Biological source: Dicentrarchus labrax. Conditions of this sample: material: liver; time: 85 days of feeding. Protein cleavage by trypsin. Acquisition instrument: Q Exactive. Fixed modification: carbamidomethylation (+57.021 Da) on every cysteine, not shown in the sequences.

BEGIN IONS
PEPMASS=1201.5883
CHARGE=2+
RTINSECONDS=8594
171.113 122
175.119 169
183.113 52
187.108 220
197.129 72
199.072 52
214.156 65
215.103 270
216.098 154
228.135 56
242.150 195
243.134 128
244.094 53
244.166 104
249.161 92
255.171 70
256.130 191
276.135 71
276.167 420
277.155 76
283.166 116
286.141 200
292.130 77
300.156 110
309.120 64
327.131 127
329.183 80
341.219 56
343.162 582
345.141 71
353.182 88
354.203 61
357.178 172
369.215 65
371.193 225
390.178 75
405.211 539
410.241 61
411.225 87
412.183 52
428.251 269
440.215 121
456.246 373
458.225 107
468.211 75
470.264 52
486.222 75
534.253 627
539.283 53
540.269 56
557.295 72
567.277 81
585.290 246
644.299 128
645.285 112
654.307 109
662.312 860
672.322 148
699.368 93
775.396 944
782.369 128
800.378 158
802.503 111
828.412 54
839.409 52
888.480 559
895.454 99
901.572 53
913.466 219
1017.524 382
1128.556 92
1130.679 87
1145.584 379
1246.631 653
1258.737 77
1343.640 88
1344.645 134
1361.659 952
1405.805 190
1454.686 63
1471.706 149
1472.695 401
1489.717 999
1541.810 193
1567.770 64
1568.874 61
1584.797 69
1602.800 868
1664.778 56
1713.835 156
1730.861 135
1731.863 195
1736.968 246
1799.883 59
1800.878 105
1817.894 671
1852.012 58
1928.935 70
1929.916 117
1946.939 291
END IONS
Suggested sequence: DVAGLESQLQDTQELLQEETR (almost certain, 99%)
Modified residues: none; Calculated monoisotopic mass: 2401.1609 Da; Mass error: +0.5 ppm; Bond coverage: 19 of 20; From protein: Myosin-10 (LOC127356306, A0A8C4I0B1); Residues: 1340-1360; Organism: Dicentrarchus labrax; Observed mass: 2401.162 Da; Order taken from the database: D1-V2
What each peak is: int VA = 171.113; y(1) = 175.119; a(2) = 187.108; int QL-CO = 214.156; b(2) = 215.103; int SQ = 216.098; int VAG = 228.135; int QL = 242.150; int LE = 243.134; int QD = 244.094; y(2) = 276.167; b(3) = 286.141; int GLE = 300.156; int ESQ-H2O = 327.131; int SQL = 329.183; int VAGL = 341.219; b(4) = 343.162; int ESQ = 345.141; int QEL-H2O = 353.182; int LQD = 357.178; int QEL = 371.193; y(3) = 405.211; a(5) = 428.251; b(5) = 456.246; int LESQ = 458.225; y(4) = 534.253; a(6) = 557.295; b(6)-H2O = 567.277; b(6) = 585.290; y(5)-H2O = 644.299; y(5)-NH3 = 645.285; b(7)-H2O = 654.307; y(5) = 662.312; b(7) = 672.322; y(6) = 775.396; b(8)-H2O = 782.369; b(8) = 800.378; y(7) = 888.480; b(9)-H2O = 895.454; b(9) = 913.466; y(8) = 1017.524; y(9)-NH3 = 1128.556; y(9) = 1145.584; y(10) = 1246.631; y(11)-H2O = 1343.640; y(11)-H2O M+1 = 1344.645; y(11) = 1361.659; y(12)-H2O = 1471.706; y(12)-NH3 = 1472.695; y(12) = 1489.717; y(13)-H2O = 1584.797; y(13) = 1602.800; y(14)-NH3 = 1713.835; y(14) = 1730.861; y(14) M+1 = 1731.863; y(15)-H2O = 1799.883; y(15)-NH3 = 1800.878; y(15) = 1817.894; y(16)-H2O = 1928.935; y(16)-NH3 = 1929.916; y(16) = 1946.939